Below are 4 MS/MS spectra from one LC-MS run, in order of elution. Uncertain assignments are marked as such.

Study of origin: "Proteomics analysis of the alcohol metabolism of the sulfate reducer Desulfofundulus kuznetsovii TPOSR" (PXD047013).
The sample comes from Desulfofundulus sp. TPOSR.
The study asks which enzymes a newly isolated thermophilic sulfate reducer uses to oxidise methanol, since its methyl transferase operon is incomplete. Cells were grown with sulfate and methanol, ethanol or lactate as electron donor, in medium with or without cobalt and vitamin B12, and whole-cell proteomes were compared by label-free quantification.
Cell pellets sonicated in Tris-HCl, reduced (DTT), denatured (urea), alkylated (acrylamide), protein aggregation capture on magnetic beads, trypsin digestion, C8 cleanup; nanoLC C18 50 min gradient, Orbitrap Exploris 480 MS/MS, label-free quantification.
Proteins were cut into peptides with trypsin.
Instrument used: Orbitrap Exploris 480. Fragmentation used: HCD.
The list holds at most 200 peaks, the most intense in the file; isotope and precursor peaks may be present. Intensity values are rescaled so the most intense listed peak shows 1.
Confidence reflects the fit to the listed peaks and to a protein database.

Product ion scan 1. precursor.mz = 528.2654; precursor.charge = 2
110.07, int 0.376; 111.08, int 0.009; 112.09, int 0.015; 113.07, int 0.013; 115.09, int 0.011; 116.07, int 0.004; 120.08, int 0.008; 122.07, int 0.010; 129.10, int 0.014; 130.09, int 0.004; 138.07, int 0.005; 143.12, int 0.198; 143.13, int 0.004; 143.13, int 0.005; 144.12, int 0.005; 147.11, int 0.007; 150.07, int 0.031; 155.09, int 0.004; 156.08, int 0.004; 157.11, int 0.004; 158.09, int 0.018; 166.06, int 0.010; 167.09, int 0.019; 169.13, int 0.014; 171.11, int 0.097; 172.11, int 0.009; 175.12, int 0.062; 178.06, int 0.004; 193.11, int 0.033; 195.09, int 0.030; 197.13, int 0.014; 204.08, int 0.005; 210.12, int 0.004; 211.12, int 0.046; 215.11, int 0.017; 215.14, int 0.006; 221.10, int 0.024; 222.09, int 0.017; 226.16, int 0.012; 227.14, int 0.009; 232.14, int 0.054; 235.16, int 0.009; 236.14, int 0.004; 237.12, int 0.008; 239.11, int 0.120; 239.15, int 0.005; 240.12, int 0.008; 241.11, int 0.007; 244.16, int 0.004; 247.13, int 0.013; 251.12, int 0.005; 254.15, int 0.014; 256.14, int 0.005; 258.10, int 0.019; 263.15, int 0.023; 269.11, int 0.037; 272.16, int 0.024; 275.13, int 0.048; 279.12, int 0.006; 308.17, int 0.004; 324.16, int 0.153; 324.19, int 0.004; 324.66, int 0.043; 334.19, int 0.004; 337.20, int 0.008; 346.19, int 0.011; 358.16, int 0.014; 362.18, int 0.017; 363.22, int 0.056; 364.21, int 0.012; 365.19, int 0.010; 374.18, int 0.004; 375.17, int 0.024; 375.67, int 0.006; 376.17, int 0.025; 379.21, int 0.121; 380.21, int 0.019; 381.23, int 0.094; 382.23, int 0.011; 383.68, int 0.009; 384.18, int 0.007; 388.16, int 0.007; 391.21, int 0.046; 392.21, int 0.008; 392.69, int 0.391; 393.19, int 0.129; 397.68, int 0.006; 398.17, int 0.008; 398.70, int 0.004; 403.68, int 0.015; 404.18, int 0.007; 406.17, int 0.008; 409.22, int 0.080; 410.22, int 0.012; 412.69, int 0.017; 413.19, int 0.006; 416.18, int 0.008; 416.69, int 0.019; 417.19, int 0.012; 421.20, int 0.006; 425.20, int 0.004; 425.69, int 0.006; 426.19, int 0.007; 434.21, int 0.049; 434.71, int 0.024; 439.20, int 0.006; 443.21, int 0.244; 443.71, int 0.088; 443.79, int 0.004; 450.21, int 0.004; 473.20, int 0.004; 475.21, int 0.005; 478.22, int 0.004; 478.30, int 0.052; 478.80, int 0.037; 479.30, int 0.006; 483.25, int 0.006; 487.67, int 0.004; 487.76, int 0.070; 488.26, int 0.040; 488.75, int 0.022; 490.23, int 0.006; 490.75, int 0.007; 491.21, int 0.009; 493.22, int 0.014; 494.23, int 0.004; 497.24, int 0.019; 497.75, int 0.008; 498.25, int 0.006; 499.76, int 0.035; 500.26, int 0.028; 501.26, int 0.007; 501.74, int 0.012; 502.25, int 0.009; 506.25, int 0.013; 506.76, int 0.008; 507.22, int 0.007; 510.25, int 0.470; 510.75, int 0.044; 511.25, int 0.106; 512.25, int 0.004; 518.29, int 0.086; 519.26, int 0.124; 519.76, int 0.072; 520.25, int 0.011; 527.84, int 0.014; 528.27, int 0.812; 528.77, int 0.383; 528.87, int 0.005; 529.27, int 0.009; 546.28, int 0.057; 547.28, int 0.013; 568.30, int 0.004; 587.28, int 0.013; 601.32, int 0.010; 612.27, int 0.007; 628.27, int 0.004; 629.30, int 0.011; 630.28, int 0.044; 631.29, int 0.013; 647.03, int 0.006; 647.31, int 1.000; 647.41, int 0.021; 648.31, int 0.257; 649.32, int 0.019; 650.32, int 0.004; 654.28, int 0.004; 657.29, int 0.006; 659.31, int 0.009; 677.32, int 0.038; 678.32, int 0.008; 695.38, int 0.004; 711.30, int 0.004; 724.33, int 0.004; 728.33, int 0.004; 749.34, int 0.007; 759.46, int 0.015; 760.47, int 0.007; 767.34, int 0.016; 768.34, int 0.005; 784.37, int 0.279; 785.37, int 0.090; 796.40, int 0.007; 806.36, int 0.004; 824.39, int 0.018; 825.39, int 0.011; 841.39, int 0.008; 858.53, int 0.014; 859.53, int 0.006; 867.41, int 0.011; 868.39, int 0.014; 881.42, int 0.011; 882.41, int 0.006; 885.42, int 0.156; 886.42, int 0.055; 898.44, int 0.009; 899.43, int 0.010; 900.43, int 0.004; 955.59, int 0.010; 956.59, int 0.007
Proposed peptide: GLTHHMFGR 99%
PTMs: none
Specificity: one end was not made by the enzyme
Fragment annotation: y5 647.31, parent^2+ 528.27, y4 510.25, y6^2+ 392.69, parent^2+ M+1 528.77, imm(H) 110.07, y6 784.37, y5 M+1 648.31, y7^2+ 443.21, a2 143.12, y7 885.42, y5^2+ 324.16, y6^2+ M+1 393.19, parent-18^2+ 519.26, y3 379.21, internal-TH 239.11, y4 M+1 511.25, b2 171.11, a4 381.23, y6 M+1 785.37, y7^2+ M+1 443.71, a5 518.29, b4 409.22, parent-18^2+ M+1 519.76, y1 175.12, b5 546.28, y7 M+1 886.42, y2 232.14, y7-18^2+ 434.21, internal-HH 275.13, b4-18 391.21, internal-TH-28 211.12, y5-17 630.28, y5^2+ M+1 324.66, b6 677.32, internal-HM 269.11, y8^2+ 499.76, y8^2+ M+1 500.26, internal-THH 376.17, internal-TH-18 221.10, y7-18^2+ M+1 434.71, b3 272.16, y3 M+1 380.21, a6 649.32, b7 824.39, y1-17 158.09, y3-17 362.18, y2-17 215.11, y6-17 767.34, imm(R-17) 112.09, internal-THH-18 358.16, internal-LT-18 197.13, b3-18 254.15, y7-17 868.39, y4-17 493.22, internal-HH-28 247.13, y5-17 M+1 631.29, b5 M+1 547.28, b4 M+1 410.22, y7-18 867.41, b7 M+1 825.39, a4 M+1 382.23, b6-18 659.31, parent^2+ M+2 529.27, imm(H) M+1 111.08, imm(F) 120.08, b4-18 M+1 392.21, b6 M+1 678.32, internal-TH M+1 240.12, internal-HMF 416.18, internal-HHM 406.17, internal-THHM 507.22, internal-HM-28 241.11, a7 796.40, y8-18^2+ 490.75, y6-17^2+ 384.18, internal-MF 279.12, internal-LT 215.14, a2 M+1 144.12, internal-MF-28 251.12, y6-17 M+1 768.34, a3 244.16, a6 M+1 650.32, internal-HMFG 473.20, y4 M+2 512.25, y4-17 M+1 494.23, y1-18 157.11

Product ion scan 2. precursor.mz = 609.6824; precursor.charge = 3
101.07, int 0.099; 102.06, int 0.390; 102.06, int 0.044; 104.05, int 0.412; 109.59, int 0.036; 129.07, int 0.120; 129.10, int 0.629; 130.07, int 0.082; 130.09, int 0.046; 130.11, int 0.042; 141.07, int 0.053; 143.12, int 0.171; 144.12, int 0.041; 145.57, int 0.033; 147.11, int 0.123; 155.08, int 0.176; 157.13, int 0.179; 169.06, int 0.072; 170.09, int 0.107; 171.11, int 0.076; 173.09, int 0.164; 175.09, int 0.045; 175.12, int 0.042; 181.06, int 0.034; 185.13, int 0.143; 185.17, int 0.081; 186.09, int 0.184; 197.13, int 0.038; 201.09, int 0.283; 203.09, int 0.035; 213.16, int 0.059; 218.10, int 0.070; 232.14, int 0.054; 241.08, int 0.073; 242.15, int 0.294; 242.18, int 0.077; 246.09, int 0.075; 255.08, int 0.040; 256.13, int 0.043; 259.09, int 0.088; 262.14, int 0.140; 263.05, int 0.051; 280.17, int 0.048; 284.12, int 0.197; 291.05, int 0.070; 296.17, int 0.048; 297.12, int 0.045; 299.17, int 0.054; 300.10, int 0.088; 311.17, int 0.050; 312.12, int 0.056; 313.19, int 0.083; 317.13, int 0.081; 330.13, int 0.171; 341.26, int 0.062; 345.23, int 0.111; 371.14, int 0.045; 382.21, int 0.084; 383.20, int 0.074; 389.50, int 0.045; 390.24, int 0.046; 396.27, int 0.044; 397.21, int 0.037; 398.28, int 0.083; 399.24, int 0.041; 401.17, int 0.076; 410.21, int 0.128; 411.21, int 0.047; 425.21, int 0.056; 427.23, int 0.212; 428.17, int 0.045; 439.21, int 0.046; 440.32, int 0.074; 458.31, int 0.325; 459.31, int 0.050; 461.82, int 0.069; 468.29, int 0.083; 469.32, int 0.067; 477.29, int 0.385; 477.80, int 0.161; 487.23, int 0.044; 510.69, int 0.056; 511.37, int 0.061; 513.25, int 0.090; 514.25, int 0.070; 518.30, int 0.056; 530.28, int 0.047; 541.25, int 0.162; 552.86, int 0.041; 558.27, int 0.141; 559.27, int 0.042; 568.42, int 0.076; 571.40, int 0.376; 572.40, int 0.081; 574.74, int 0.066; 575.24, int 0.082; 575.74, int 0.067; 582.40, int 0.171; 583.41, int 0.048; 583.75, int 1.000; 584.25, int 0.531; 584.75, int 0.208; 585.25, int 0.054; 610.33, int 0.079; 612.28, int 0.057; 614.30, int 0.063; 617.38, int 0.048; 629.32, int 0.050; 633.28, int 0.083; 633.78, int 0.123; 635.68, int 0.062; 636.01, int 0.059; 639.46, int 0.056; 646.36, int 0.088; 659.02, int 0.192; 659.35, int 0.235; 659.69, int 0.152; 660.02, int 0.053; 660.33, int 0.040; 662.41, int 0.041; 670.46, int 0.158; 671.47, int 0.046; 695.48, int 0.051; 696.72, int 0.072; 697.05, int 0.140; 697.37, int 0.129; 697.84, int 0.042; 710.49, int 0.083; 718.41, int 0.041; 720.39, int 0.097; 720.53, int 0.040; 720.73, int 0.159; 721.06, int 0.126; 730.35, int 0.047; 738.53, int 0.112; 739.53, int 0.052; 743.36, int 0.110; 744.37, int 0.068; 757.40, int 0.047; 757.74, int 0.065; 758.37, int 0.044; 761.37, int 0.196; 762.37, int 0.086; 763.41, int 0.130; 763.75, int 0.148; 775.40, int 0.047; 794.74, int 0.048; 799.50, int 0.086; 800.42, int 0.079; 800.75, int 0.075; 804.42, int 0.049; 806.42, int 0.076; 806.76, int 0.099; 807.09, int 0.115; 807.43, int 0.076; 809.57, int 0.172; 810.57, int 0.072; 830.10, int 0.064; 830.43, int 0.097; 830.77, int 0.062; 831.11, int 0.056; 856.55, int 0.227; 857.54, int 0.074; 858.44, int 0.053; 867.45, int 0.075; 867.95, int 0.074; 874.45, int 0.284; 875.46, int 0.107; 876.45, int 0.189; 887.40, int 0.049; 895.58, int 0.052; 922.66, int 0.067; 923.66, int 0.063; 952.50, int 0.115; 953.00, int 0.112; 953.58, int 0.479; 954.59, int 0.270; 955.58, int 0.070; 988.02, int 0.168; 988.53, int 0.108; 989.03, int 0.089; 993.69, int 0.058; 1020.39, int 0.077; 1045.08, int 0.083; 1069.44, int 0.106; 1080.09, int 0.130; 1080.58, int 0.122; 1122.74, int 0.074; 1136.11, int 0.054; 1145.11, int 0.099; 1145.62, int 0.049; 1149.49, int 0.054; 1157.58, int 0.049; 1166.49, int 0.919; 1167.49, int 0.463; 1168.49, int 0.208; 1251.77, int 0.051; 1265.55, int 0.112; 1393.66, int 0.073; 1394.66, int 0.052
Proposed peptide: KMVDWTIPGEVLILGR 90%
PTMs: none
Specificity: one end was not made by the enzyme
Fragment annotation: y9 953.58, imm(M) 104.05, imm(E) 102.06, y9^2+ 477.29, y5 571.40, y4 458.31, b7 874.45, y9 M+1 954.59, b6 761.37, y9^2+ M+1 477.80, y6 670.46, y3 345.23, b6-18 743.36, y7 799.50, b6 M+1 762.37, y9-18^2+ 468.29, y5 M+1 572.40, b6-18 M+1 744.37, y2 232.14, y4 M+1 459.31, b10 1157.58, y6 M+1 671.47, y1 175.12, b5 660.33

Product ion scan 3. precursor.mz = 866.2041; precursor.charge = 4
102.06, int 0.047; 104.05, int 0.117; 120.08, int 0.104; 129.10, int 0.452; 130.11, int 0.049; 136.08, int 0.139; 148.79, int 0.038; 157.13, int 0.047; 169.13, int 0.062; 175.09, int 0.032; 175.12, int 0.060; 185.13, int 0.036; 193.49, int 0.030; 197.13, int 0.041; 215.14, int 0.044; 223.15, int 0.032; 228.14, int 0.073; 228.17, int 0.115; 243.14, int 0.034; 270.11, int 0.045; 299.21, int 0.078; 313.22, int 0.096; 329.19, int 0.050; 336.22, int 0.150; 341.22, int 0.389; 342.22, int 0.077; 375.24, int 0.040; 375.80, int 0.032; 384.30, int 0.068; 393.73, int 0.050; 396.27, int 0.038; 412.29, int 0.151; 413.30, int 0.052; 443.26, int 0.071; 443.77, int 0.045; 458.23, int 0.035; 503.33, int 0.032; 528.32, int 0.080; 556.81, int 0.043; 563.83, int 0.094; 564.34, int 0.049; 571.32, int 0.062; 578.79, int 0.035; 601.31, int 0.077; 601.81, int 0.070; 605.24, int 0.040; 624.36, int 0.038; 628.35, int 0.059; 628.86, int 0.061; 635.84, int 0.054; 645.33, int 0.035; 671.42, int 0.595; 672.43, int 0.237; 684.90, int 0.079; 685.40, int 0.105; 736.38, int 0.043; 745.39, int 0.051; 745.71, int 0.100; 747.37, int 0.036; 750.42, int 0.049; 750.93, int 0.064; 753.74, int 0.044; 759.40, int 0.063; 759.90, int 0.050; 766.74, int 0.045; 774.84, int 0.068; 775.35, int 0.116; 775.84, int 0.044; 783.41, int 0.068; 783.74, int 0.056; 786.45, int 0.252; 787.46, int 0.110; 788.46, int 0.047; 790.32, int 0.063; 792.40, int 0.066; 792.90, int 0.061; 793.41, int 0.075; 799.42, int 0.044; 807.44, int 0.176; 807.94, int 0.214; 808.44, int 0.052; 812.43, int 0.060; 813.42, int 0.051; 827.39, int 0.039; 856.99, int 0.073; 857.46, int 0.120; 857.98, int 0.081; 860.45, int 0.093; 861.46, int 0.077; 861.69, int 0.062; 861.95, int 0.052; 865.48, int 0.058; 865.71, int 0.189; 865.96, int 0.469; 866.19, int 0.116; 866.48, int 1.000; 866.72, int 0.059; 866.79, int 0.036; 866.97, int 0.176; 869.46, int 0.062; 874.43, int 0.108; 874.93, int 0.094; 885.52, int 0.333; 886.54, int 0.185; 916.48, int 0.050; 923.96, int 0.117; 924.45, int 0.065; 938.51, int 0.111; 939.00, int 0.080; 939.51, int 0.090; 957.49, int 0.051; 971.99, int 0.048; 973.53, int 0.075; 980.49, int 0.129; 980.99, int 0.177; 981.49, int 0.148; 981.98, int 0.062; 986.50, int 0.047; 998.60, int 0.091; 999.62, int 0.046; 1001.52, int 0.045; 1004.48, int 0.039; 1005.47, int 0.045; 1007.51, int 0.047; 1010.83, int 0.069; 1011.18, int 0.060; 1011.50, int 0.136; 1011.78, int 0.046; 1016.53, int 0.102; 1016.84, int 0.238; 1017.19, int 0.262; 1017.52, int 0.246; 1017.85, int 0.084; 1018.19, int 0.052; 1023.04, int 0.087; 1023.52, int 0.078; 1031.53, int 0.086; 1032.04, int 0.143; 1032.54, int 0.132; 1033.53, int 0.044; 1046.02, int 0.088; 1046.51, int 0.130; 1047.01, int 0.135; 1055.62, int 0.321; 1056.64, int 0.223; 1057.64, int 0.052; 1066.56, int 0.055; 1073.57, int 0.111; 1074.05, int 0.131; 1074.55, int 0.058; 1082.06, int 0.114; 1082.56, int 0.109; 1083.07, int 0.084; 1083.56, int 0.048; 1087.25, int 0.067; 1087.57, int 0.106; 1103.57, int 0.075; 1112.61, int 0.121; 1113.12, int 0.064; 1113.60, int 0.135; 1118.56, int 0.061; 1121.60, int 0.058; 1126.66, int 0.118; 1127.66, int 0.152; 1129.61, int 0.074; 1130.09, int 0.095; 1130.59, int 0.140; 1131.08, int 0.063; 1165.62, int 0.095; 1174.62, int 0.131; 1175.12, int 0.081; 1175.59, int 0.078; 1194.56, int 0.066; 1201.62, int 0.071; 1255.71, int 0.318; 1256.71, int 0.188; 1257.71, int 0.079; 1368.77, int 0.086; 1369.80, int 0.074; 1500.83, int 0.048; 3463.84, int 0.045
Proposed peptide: VKSLPDGVGFN[Deamidated]ALTGEYVNMIEAGIVDPAKVTR 35%; else VKSLPDGVGFNALTGEYVN[Deamidated]MIEAGIVDPAKVTR 25%; else VKSLPDGVGFNALTGEYVNMIEAGIVDPAKVTR as its M+1 isotope 20%
Fragment annotation (best match): y6 671.42, internal-AGIV 341.22, y8 885.52, y10 1055.62, y12 1255.71, y7 786.45, y6 M+1 672.43, y10 M+1 1056.64, y15^2+ M+1 807.94, y12 M+1 1256.71, y15^2+ 807.44, y11 M+1 1127.66, y6^2+ 336.22, y19^2+ M+1 1032.04, imm(Y) 136.08, y19^2+ M+2 1032.54, y11 1126.66, imm(M) 104.05, b2 228.17, y20^2+ 1082.06, y17^2+ 938.51, y20-17^2+ 1073.57, y7 M+1 787.46, y20^2+ M+1 1082.56, y13^2+ M+1 685.40, imm(F) 120.08, y22-17^2+ 1165.62, y11^2+ 563.83, y9 998.60, y19-17^2+ 1023.04, y13 1368.77, y19^2+ 1031.53, y20^2+ M+2 1083.07, y10^2+ 528.32, y13^2+ 684.90, y12 M+2 1257.71, internal-AKV 299.21, internal-AGIV M+1 342.22, y21-18^2+ 1129.61, y16^2+ 856.99, y8^2+ 443.26, y21^3+ 759.40, y1 175.12, y12^2+ 628.35, y32^3+ 1121.60, parent-17^4+ 861.95, y15^2+ M+2 808.44, y10 M+2 1057.64, y7^2+ 393.73, y14^2+ 750.42, y11^2+ M+1 564.34, y7 M+2 788.46, imm(E) 102.06, internal-PDG 270.11, y8^2+ M+1 443.77, y3 375.24, y4 503.33

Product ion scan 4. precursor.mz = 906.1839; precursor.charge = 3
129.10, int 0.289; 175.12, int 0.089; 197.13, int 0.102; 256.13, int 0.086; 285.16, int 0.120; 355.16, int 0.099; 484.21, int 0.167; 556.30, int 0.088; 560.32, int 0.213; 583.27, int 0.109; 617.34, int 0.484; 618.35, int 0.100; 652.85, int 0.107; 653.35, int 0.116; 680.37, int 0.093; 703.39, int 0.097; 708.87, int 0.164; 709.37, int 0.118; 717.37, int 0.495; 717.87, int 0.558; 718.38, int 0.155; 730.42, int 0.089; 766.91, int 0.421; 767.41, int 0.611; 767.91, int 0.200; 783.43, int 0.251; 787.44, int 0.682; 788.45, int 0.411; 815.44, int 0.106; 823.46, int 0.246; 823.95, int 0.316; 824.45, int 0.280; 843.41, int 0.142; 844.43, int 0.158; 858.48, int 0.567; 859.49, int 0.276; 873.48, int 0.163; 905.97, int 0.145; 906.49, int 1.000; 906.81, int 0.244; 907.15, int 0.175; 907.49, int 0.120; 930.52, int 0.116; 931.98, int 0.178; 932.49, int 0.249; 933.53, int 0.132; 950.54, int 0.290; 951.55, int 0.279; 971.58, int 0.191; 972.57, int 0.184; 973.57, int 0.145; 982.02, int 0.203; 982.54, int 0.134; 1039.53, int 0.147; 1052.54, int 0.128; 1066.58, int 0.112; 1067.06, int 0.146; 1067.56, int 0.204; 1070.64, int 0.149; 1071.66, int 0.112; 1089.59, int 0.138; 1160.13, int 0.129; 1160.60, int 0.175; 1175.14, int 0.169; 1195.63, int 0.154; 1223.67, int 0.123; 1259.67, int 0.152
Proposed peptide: QGDGLRPLLPGEAQ[Deamidated]VIVLAGLGGNTIR as its M+1 isotope 90%
PTMs: deamidation on Q14
Fragment annotation: y8 787.44, b15^2+ M+1 767.41, y9 858.48, b14^2+ M+1 717.87, b14^2+ 717.37, y6 617.34, b15^2+ 766.91, b16^2+ M+1 823.95, b9 950.54, b16^2+ M+2 824.45, b9 M+1 951.55, y9 M+1 859.49, b16^2+ 823.46, y5 560.32, b15^2+ M+2 767.91, y10 971.58, y10 M+1 972.57, internal-PGEAQ[Deamidated] 484.21, b14-17^2+ 708.87, b14^2+ M+2 718.38, y11 1070.64, b9-17 933.53, internal-GLGG 285.16, b14-17^2+ M+1 709.37, b13^2+ M+1 653.35, internal-PGEAQ[Deamidated]V 583.27, b13^2+ 652.85, y6 M+1 618.35, internal-PGEA 355.16, y7 730.42, y1 175.12